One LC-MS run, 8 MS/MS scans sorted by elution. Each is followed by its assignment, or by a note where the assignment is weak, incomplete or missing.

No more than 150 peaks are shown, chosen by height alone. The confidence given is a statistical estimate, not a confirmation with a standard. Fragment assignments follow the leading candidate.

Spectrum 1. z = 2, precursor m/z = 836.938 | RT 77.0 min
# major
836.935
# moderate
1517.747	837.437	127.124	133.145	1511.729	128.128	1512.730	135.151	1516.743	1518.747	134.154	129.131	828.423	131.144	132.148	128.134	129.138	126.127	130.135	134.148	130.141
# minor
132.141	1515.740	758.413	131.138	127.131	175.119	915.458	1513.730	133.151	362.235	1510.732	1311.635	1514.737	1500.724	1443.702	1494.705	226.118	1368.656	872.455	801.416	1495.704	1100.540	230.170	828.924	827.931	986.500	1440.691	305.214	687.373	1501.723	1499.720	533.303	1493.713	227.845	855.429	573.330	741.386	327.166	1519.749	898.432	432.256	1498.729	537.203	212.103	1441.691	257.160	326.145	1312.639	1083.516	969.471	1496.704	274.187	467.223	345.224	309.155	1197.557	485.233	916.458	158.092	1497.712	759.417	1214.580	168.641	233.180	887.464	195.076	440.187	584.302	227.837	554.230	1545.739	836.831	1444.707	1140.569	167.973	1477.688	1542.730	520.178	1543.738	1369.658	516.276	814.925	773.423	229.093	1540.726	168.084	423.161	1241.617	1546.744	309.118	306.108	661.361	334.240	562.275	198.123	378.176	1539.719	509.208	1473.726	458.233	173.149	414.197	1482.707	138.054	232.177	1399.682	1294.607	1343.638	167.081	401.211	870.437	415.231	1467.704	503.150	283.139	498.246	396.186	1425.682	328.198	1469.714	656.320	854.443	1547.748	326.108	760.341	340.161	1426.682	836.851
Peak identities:
175.12,y1 +R
274.19,y2 +V
345.22,y3 +A
432.26,y4 +S
533.30,y5 +T
661.36,y6 +Q
758.41,y7 +P
872.46,y8 +N
986.50,y9 +N
1100.54,y10 +N
1214.58,y11 +N
1311.64,y12 +P
656.32,y12^2
362.24,b1 +(tmtpro)-G
573.33,b3 +PN
687.37,b4 +N
801.42,b5 +N
915.46,b6 +N
1140.57,b8 +PQ
1241.62,b9 +T
1399.68,b11 +SA
158.09,y1-NH3
257.16,y2-NH3
328.20,y3-NH3
415.23,y4-NH3
516.28,y5-NH3
741.39,y7-NH3
854.44,y8-H2O
855.43,y8-NH3
969.47,y9-NH3
1083.52,y10-NH3
1197.56,y11-NH3
1294.61,y12-NH3
898.43,b6-NH3
334.24,a1
773.42,a5
887.46,a6
827.93,precursor-H2O^2
828.42,precursor-NH3^2
836.94,precursor^2
309.16,int(PQT-H2O)
326.15,int(PNN)
327.17,int(PQT)
340.16,int(NPQ)
414.20,int(PQTS)
440.19,int(PNNN)
485.23,int(PQTSA)
554.23,int(PNNNN)
584.30,int(PQTSAV)
305.21,cleaved tag
126.13,tag reporter
127.12,tag reporter
127.13,tag reporter
128.13,tag reporter
128.13,tag reporter
129.13,tag reporter
129.14,tag reporter
130.14,tag reporter
130.14,tag reporter
131.14,tag reporter
131.14,tag reporter
132.14,tag reporter
132.15,tag reporter
133.15,tag reporter
133.15,tag reporter
134.15,tag reporter
134.15,tag reporter
135.15,tag reporter
759.42,y7 iso1
828.92,precursor-NH3^2 iso1
837.44,precursor^2 iso1
916.46,b6 iso1
1312.64,y12 iso1
Ranking:
#1 (tmtpro)-GPNNNNPQTSAVR 0.99

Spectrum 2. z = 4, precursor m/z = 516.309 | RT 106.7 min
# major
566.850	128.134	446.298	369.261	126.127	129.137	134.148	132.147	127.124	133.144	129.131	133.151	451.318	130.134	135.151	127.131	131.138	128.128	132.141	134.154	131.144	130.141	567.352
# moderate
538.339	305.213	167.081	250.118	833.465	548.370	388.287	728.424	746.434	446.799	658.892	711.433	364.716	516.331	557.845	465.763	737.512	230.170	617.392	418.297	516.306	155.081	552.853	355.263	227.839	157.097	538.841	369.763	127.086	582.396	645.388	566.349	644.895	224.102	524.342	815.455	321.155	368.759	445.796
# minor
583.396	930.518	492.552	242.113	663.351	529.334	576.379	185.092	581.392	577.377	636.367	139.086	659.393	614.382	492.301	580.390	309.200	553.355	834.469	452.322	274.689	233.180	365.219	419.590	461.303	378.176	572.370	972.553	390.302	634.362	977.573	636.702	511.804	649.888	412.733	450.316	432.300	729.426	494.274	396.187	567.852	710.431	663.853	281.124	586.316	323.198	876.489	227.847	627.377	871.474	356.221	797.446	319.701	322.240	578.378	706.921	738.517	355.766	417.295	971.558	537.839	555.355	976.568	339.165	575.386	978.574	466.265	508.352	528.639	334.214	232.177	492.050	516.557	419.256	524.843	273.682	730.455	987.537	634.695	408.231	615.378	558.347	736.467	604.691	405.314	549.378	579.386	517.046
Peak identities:
451.32,y1 +K(tmtpro)
548.37,y2 +P
274.69,y2^2
617.39,y3 +S(-h2o)
309.20,y3^2
746.43,y4 +E
833.47,y5 +S
930.52,y6 +P
465.76,y6^2
987.54,y7 +G
494.27,y7^2
586.32,y9^2 +PS
663.35,y11^2 +PG
737.51,b1 +(tmtpro)-K(tmtpro)
369.26,b1^2
446.30,b3^2 +PG
538.34,b5^2 +PS
566.85,b6^2 +G
615.38,b7^2 +P
658.89,b8^2 +S
728.42,y4-H2O
364.72,y4-H2O^2
815.46,y5-H2O
408.23,y5-H2O^2
529.33,b5-H2O^2
557.85,b6-H2O^2
649.89,b8-H2O^2
797.45,b11-H2O^2
511.80,precursor-H2O^4
516.31,precursor^4
127.09,int(PG-CO)
139.09,int(S(-h2o)P-CO)
155.08,int(PG)
157.10,int(PS-CO)
167.08,int(S(-h2o)P)
185.09,int(PS)
224.10,int(GPS-H2O)
242.11,int(GPS)
339.17,int(PGPS)
396.19,int(PGPSG)
305.21,cleaved tag
126.13,tag reporter
127.12,tag reporter
127.13,tag reporter
128.13,tag reporter
128.13,tag reporter
129.13,tag reporter
129.14,tag reporter
130.13,tag reporter
130.14,tag reporter
131.14,tag reporter
131.14,tag reporter
132.14,tag reporter
132.15,tag reporter
133.14,tag reporter
133.15,tag reporter
134.15,tag reporter
134.15,tag reporter
135.15,tag reporter
365.22,y4-H2O^2 iso1
369.76,b1^2 iso1
446.80,b3^2 iso1
452.32,y1 iso1
466.27,y6^2 iso1
516.56,precursor^4 iso1
538.84,b5^2 iso1
549.38,y2 iso1
558.35,b6-H2O^2 iso1
567.35,b6^2 iso1
567.85,b6^2 iso2
659.39,b8^2 iso1
663.85,y11^2 iso1
729.43,y4-H2O iso1
738.52,b1 iso1
834.47,y5 iso1
Ranking:
#1 (tmtpro)-K(tmtpro)PGPSGPSES(-h2o)PK(tmtpro) 0.90

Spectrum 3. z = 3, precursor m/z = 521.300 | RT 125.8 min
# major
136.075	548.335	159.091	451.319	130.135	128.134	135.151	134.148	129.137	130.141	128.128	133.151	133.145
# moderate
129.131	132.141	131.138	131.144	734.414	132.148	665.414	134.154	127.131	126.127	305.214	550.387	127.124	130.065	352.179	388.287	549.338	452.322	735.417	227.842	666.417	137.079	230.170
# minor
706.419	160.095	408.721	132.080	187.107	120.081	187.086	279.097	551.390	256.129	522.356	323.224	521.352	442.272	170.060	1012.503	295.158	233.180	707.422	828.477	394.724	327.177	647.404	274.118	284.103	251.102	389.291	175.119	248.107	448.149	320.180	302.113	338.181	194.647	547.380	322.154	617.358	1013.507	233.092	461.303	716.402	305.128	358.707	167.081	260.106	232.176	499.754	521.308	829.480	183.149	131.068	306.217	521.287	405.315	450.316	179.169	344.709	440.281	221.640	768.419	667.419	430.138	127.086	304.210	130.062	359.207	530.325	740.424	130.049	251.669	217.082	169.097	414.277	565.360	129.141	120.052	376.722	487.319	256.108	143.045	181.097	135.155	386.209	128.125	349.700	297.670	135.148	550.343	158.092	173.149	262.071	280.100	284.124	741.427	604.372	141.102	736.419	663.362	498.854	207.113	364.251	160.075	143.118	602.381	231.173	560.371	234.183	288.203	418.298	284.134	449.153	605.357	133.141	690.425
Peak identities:
451.32,y1 +K(tmtpro)
550.39,y2 +V
665.41,y3 +D
828.48,y4 +Y
548.34,b2 +K(tmtpro)D
734.41,b3 +W
1012.50,b5 +YD
647.40,y3-H2O
530.33,b2-H2O
716.40,b3-H2O
358.71,b3-H2O^2
405.32,a1
706.42,a3
251.10,int(YD-CO)
274.12,int(DW-CO)
279.10,int(YD)
302.11,int(DW)
136.08,Imm-Y
159.09,Imm-W
305.21,cleaved tag
126.13,tag reporter
127.12,tag reporter
127.13,tag reporter
128.13,tag reporter
128.13,tag reporter
128.13,tag reporter
129.13,tag reporter
129.14,tag reporter
129.14,tag reporter
130.14,tag reporter
130.14,tag reporter
131.14,tag reporter
131.14,tag reporter
132.14,tag reporter
132.15,tag reporter
133.14,tag reporter
133.15,tag reporter
133.15,tag reporter
134.15,tag reporter
134.15,tag reporter
135.15,tag reporter
135.15,tag reporter
135.16,tag reporter
137.08,Imm-Y iso1
160.10,Imm-W iso1
280.10,int(YD) iso1
306.22,cleaved tag iso1
359.21,b3-H2O^2 iso1
452.32,y1 iso1
549.34,b2 iso1
550.34,b2 iso2
551.39,y2 iso1
666.42,y3 iso1
667.42,y3 iso2
707.42,a3 iso1
735.42,b3 iso1
736.42,b3 iso2
829.48,y4 iso1
1013.51,b5 iso1
Ranking:
#1 K(tmtpro)DWYDVK(tmtpro) 0.75
#2 something else 0.25

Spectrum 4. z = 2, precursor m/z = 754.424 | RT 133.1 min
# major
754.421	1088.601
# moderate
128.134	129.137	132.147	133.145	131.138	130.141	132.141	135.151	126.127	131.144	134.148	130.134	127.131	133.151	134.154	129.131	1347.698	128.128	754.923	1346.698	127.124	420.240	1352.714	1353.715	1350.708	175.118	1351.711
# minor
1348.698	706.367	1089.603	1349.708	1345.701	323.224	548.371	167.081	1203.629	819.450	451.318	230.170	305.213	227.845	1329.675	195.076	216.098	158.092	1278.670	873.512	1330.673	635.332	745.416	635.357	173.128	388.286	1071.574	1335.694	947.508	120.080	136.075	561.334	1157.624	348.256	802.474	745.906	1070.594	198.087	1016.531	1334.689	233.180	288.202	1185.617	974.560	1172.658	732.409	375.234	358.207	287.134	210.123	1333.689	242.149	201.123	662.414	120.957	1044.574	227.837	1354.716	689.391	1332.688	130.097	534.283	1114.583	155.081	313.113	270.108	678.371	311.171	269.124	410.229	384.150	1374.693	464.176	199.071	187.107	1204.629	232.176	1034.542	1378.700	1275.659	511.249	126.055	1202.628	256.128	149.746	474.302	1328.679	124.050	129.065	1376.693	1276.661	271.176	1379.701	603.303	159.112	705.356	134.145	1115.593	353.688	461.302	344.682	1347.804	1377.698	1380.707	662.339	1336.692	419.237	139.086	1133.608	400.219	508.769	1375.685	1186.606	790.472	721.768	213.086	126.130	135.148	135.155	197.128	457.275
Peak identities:
175.12,y1 +R
288.20,y2 +L
375.23,y3 +S
474.30,y4 +V
561.33,y5 +S
689.39,y6 +Q
802.47,y7 +L
873.51,y8 +A
974.56,y9 +T
1088.60,y10 +N
420.24,b1 +(tmtpro)-N(deam)
534.28,b2 +N
635.33,b3 +T
706.37,b4 +A
819.45,b5 +L
947.51,b6 +Q
1034.54,b7 +S
1133.61,b8 +V
158.09,y1-NH3
271.18,y2-NH3
358.21,y3-NH3
457.28,y4-NH3
1070.59,y10-H2O
1071.57,y10-NH3
1016.53,b7-H2O
1202.63,b9-H2O
678.37,a4
745.42,precursor-H2O^2
745.91,precursor-NH3^2
754.42,precursor^2
159.11,int(SV-CO)
173.13,int(SL-CO)
187.11,int(SV)
198.09,int(NT-H2O)
201.12,int(SL)
216.10,int(NT)
242.15,int(LQ)
269.12,int(NTA-H2O)
287.13,int(NTA)
400.22,int(NTAL)
305.21,cleaved tag
126.13,tag reporter
126.13,tag reporter
127.12,tag reporter
127.13,tag reporter
128.13,tag reporter
128.13,tag reporter
129.13,tag reporter
129.14,tag reporter
130.13,tag reporter
130.14,tag reporter
131.14,tag reporter
131.14,tag reporter
132.14,tag reporter
132.15,tag reporter
133.15,tag reporter
133.15,tag reporter
134.15,tag reporter
134.15,tag reporter
134.15,tag reporter
135.15,tag reporter
135.15,tag reporter
135.16,tag reporter
754.92,precursor^2 iso1
1089.60,y10 iso1
Ranking:
#1 (tmtpro)-N(deam)NTALQSVSLR 0.99

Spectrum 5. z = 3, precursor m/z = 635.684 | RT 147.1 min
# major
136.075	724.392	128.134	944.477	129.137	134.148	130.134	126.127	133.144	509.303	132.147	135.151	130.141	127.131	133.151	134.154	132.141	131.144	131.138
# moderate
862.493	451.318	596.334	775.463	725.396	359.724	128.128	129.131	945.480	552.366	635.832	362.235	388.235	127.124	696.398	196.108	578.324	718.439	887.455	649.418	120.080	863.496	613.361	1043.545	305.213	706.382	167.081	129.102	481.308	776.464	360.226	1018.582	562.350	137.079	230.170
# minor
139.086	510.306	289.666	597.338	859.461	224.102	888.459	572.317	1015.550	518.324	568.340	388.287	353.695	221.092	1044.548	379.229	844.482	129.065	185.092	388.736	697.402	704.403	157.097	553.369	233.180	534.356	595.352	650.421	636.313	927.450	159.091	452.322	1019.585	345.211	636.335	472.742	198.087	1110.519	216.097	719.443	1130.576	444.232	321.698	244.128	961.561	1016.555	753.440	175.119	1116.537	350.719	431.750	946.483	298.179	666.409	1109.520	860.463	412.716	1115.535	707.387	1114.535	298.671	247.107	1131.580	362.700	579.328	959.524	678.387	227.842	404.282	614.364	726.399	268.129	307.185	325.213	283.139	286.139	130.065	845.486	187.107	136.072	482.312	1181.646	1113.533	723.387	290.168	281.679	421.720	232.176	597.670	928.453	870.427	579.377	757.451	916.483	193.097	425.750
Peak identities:
451.32,y1 +K(tmtpro)
552.37,y2 +T
649.42,y3 +P
325.21,y3^2
718.44,y4 +S(-h2o)
359.72,y4^2
775.46,y5 +G
388.24,y5^2
862.49,y6 +S
431.75,y6^2
961.56,y7 +V
1018.58,y8 +G
1181.65,y9 +Y
362.24,b1 +(tmtpro)-G
509.30,b2 +F
596.33,b3 +S
724.39,b4 +Q
887.46,b5 +Y
944.48,b6 +G
1043.55,b7 +V
1130.58,b8 +S
534.36,y2-H2O
350.72,y4-H2O^2
757.45,y5-H2O
379.23,y5-H2O^2
844.48,y6-H2O
578.32,b3-H2O
706.38,b4-H2O
870.43,b5-NH3
927.45,b6-NH3
481.31,a2
568.34,a3
696.40,a4
859.46,a5
916.48,a6
1015.55,a7
129.10,int(GV-CO)
139.09,int(S(-h2o)P-CO)
157.10,int(GV)
167.08,int(S(-h2o)P)
187.11,int(VS)
193.10,int(YG-CO)
198.09,int(SQ-H2O)
216.10,int(SQ)
221.09,int(YG)
224.10,int(GS(-h2o)P)
244.13,int(GVS)
268.13,int(S(-h2o)PT)
120.08,Imm-F
136.08,Imm-Y
305.21,cleaved tag
126.13,tag reporter
127.12,tag reporter
127.13,tag reporter
128.13,tag reporter
128.13,tag reporter
129.13,tag reporter
129.14,tag reporter
130.13,tag reporter
130.14,tag reporter
131.14,tag reporter
131.14,tag reporter
132.14,tag reporter
132.15,tag reporter
133.14,tag reporter
133.15,tag reporter
134.15,tag reporter
134.15,tag reporter
135.15,tag reporter
137.08,Imm-Y iso1
360.23,y4^2 iso1
388.74,y5^2 iso1
452.32,y1 iso1
482.31,a2 iso1
510.31,b2 iso1
553.37,y2 iso1
579.33,b3-H2O iso1
597.34,b3 iso1
650.42,y3 iso1
697.40,a4 iso1
707.39,b4-H2O iso1
719.44,y4 iso1
725.40,b4 iso1
726.40,b4 iso2
776.46,y5 iso1
845.49,y6-H2O iso1
860.46,a5 iso1
863.50,y6 iso1
888.46,b5 iso1
928.45,b6-NH3 iso1
945.48,b6 iso1
946.48,b6 iso2
1016.56,a7 iso1
1019.59,y8 iso1
1044.55,b7 iso1
1131.58,b8 iso1
Ranking:
#1 (tmtpro)-GFSQYGVSGS(-h2o)PTK(tmtpro) 0.90

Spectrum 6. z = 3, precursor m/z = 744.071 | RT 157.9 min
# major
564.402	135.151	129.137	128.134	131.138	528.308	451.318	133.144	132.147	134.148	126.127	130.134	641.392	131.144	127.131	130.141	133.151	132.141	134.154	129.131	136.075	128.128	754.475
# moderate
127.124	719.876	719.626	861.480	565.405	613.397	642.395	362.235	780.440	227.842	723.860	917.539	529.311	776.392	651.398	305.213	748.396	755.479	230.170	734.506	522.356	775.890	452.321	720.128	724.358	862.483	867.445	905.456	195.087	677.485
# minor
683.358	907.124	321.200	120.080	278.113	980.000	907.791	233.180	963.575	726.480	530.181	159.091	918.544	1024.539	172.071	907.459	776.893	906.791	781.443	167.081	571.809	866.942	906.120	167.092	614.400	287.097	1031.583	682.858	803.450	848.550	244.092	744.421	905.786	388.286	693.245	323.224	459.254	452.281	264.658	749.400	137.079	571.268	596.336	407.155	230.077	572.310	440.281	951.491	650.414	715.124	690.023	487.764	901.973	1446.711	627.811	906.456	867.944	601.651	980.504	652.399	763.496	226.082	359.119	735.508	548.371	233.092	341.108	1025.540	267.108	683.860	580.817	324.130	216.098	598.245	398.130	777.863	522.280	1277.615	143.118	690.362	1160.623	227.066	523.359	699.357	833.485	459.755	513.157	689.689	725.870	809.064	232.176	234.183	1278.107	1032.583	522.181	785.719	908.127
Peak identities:
451.32,y1 +K(tmtpro)
564.40,y2 +I
677.49,y3 +I
734.51,y4 +G
848.55,y5 +N
963.58,y6 +D
362.24,b1 +(tmtpro)-G
748.40,b4 +P(ox)C(cam)I
861.48,b5 +I
1024.54,b6 +Y
833.49,a5
287.10,int(DNG)
341.11,int(NED-H2O)
359.12,int(NED)
407.16,int(YNE)
522.18,int(YNED)
136.08,Imm-Y
305.21,cleaved tag
126.13,tag reporter
127.12,tag reporter
127.13,tag reporter
128.13,tag reporter
128.13,tag reporter
129.13,tag reporter
129.14,tag reporter
130.13,tag reporter
130.14,tag reporter
131.14,tag reporter
131.14,tag reporter
132.14,tag reporter
132.15,tag reporter
133.14,tag reporter
133.15,tag reporter
134.15,tag reporter
134.15,tag reporter
135.15,tag reporter
137.08,Imm-Y iso1
452.32,y1 iso1
565.41,y2 iso1
735.51,y4 iso1
749.40,b4 iso1
862.48,b5 iso1
1025.54,b6 iso1
Ranking:
#1 (tmtpro)-GP(ox)C(cam)IIYNEDNGIIK(tmtpro) 0.75
#2 something else 0.25

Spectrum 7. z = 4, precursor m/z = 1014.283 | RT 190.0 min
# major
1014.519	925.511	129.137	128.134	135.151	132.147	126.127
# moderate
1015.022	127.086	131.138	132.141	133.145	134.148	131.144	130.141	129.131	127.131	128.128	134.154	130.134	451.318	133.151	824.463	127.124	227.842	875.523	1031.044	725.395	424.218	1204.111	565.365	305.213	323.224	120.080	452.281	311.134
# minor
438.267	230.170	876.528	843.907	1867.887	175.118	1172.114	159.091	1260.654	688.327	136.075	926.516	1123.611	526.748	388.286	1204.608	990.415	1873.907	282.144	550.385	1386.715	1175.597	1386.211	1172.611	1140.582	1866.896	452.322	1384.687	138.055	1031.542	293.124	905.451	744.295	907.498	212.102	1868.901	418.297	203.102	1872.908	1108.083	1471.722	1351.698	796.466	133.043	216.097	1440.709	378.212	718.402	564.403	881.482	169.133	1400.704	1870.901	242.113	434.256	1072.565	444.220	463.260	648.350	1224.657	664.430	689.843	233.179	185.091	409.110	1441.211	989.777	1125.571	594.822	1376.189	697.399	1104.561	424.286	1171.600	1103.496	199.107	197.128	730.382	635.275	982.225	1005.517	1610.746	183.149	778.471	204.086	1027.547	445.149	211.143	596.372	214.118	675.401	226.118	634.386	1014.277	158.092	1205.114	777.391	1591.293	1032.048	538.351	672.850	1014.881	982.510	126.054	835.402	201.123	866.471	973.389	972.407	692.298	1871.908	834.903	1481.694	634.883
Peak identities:
451.32,y1 +K(tmtpro)
550.39,y2 +V
664.43,y3 +N
778.47,y4 +N
875.52,y5 +P
438.27,y5^2
434.26,b1 +(tmtpro)-E
648.35,b3 +VD
777.39,b4 +E
905.45,b5 +Q
1376.19,b18^2
1440.71,b19^2 +E
1014.28,precursor^4
120.08,Imm-F
136.08,Imm-Y
159.09,Imm-W
305.21,cleaved tag
126.13,tag reporter
127.12,tag reporter
127.13,tag reporter
128.13,tag reporter
128.13,tag reporter
129.13,tag reporter
129.14,tag reporter
130.13,tag reporter
130.14,tag reporter
131.14,tag reporter
131.14,tag reporter
132.14,tag reporter
132.15,tag reporter
133.15,tag reporter
133.15,tag reporter
134.15,tag reporter
134.15,tag reporter
135.15,tag reporter
452.32,y1 iso1
876.53,y5 iso1
1441.21,b19^2 iso1
Ranking:
#1 (tmtpro)-EVDEQM(ox)LNVQNK(tmtpro)N(deam)SSYFVEWIPNNVK(tmtpro) 0.40
#2 (tmtpro)-EVDEQM(ox)LNVQN(deam)K(tmtpro)NSSYFVEWIPNNVK(tmtpro) 0.35
#3 (tmtpro)-EVDEQM(ox)LN(deam)VQNK(tmtpro)NSSYFVEWIPNNVK(tmtpro) 0.05
#4 something else 0.20

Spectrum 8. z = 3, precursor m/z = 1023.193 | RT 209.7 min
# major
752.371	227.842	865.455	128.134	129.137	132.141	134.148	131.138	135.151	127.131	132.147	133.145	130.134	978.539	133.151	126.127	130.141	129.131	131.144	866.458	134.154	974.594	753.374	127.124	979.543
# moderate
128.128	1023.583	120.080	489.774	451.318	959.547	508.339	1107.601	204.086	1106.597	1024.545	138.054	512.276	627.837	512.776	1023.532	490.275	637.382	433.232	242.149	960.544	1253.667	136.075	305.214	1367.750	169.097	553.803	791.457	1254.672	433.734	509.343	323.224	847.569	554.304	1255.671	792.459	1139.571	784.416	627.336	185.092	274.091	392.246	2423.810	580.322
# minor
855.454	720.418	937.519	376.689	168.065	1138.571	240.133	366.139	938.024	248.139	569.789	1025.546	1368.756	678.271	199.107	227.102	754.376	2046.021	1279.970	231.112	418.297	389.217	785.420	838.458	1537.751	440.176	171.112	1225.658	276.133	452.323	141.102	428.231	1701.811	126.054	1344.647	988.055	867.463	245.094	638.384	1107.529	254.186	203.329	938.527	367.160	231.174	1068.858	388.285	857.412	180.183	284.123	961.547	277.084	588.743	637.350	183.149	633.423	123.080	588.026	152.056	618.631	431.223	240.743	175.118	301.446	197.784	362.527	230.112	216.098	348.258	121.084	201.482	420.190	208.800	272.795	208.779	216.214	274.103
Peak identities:
451.32,y1 +K(tmtpro)
508.34,y2 +G
637.38,y3 +E
784.42,y4 +M(ox)
855.45,y5 +A
428.23,y5^2
512.28,y7^2 +PA
1138.57,y8 +D
569.79,y8^2
1537.75,y13
392.25,b1 +(tmtpro)-S
580.32,b3 +ST
637.35,b4 +G
752.37,b5 +D
865.46,b6 +I
978.54,b7 +I
1106.60,b8 +Q
1253.67,b9 +F
720.42,y4-CH4SO
791.46,y5-CH4SO
959.55,y7-CH4SO
240.13,int(PAA)
274.10,int(TGD)
284.12,int(DPA)
389.22,int(IQF)
120.08,Imm-F
136.08,Imm-Y
305.21,cleaved tag
126.13,tag reporter
127.12,tag reporter
127.13,tag reporter
128.13,tag reporter
128.13,tag reporter
129.13,tag reporter
129.14,tag reporter
130.13,tag reporter
130.14,tag reporter
131.14,tag reporter
131.14,tag reporter
132.14,tag reporter
132.15,tag reporter
133.15,tag reporter
133.15,tag reporter
134.15,tag reporter
134.15,tag reporter
135.15,tag reporter
121.08,Imm-F iso1
452.32,y1 iso1
509.34,y2 iso1
512.78,y7^2 iso1
638.38,y3 iso1
753.37,b5 iso1
754.38,b5 iso2
785.42,y4 iso1
792.46,y5-CH4SO iso1
866.46,b6 iso1
867.46,b6 iso2
960.54,y7-CH4SO iso1
961.55,y7-CH4SO iso2
979.54,b7 iso1
1107.60,b8 iso1
1139.57,y8 iso1
1254.67,b9 iso1
1255.67,b9 iso2
Ranking:
#1 (tmtpro)-SSTGDIIQFIYGGDGLDPAAM(ox)EGK(tmtpro) via the M+1 peak 0.99

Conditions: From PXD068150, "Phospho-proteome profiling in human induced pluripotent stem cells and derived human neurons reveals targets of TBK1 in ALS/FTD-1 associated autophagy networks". Taxon: Homo sapiens. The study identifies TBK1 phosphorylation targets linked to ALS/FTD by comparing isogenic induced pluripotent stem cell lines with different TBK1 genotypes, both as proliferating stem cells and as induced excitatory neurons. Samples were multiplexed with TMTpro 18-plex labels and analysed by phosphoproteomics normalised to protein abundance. Conditions of this sample: method: TMTpro 18-plex, Orbitrap HCD MS2. Protein digestion was performed with trypsin. Tandem mass spectra were obtained by HCD.